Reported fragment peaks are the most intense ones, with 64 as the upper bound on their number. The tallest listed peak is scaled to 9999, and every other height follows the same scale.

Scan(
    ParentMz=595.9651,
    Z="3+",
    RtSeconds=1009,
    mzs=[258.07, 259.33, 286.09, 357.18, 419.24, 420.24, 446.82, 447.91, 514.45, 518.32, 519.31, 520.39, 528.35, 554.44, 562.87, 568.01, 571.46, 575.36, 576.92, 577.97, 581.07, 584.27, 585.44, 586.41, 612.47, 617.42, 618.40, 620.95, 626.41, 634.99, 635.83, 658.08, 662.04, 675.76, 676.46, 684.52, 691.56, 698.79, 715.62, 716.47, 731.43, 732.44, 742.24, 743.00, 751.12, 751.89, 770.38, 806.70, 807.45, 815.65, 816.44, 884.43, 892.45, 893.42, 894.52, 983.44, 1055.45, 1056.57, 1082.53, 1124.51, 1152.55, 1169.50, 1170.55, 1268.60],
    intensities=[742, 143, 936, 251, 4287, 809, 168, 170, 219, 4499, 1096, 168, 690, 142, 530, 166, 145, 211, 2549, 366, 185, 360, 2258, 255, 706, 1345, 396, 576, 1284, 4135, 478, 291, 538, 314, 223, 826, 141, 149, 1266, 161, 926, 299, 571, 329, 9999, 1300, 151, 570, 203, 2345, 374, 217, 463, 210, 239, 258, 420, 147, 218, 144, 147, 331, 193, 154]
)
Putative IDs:
- [+57.0215]-VEADKYEYNVVPFR [favoured]
- VE[+57.0215]ADKYEYNVVPFR [outside chance]
Neutral mass: 1784.873 Da
Ion assignments under the best match:
258.07	a2
286.09	b2
357.18	b3
419.24	y3
420.24	y3 M+1
518.32	y4
519.31	y4 M+1
528.35	b8^2+
585.44	b9^2+
617.42	y5
618.40	y5 M+1
634.99	b10^2+
658.08	y10^2+
684.52	b11^2+
715.62	y11^2+
731.43	y6
732.44	y6 M+1
751.12	y12^2+
815.65	y13^2+
892.45	b7
893.42	b7 M+1
894.52	y7
1055.45	b8
1056.57	b8 M+1
1169.50	b9
1170.55	b9 M+1
1268.60	b10

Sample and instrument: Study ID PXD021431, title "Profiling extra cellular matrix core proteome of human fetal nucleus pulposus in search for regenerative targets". The sample comes from Homo sapiens. Recorded for this sample: material: nucleus pulposus tissue; extract: total protein (RIPA and 2% SDS), SDS-PAGE pre-fractionated. Proteins were subjected to digestion with trypsin. Instrument: LTQ Orbitrap Velos; fragmentation: CID. The fragment scans are low resolution (about ±0.5 m/z).